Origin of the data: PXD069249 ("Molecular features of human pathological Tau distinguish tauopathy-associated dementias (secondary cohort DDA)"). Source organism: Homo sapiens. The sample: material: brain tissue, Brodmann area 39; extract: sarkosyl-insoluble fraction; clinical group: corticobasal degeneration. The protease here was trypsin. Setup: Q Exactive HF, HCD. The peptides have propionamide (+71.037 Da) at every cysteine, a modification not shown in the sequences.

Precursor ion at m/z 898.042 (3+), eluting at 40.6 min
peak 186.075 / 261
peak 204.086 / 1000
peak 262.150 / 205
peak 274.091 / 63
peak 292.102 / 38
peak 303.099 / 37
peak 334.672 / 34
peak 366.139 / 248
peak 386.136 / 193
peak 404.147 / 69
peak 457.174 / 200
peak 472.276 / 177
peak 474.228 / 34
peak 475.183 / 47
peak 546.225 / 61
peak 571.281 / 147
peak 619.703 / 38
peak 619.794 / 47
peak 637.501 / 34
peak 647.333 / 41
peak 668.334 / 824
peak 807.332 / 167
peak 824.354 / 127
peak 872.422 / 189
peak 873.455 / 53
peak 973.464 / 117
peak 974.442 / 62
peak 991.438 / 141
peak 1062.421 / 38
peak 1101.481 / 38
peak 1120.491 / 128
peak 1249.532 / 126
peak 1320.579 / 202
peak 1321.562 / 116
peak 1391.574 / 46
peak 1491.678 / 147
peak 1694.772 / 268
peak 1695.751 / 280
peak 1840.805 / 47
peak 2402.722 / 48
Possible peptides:
* FENQTGFPPPDSR plus an N-glycan near 1200 Da; its composition is open	strong, 90%
Annotation: 186.075 (HexNAc-H2O oxonium) | 204.086 (HexNAc oxonium) | 262.150 (y2) | 334.672 (y6++) | 366.139 (HexHexNAc oxonium) | 474.228 (y4) | 571.281 (y5) | 668.334 (y6) | 807.332 (b7-NH3) | 824.354 (b7) | 872.422 (y8) | 973.464 (y9) | 1491.678 (Y0) | 1694.772 (Y1) | 1840.805 (Y1+Fuc)